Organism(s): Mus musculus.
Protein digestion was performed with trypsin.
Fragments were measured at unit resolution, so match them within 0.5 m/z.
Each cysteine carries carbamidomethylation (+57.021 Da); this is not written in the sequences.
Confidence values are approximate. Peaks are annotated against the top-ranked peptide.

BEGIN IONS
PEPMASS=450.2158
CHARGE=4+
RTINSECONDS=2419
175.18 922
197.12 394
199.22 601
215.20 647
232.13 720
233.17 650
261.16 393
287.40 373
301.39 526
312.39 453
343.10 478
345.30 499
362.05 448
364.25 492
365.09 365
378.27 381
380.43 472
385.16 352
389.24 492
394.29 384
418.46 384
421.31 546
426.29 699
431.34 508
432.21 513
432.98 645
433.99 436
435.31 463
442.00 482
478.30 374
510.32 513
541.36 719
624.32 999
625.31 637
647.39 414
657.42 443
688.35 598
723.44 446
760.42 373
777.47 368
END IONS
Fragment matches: y1 at 175.18, y3 at 426.29, y4 at 541.36, y5 at 688.35, b5 at 647.39, a2 at 199.22
Peptide: LLKEYGFCVM(+15.99)DNHR
Chance of being right: 0.99
Runners-up: none found
Matched intensity: 19%
Backbone bonds with an ion: 5 of 13
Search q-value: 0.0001
Order not fixed by the main ion series: L1-Y5, G6-V9, N12-H13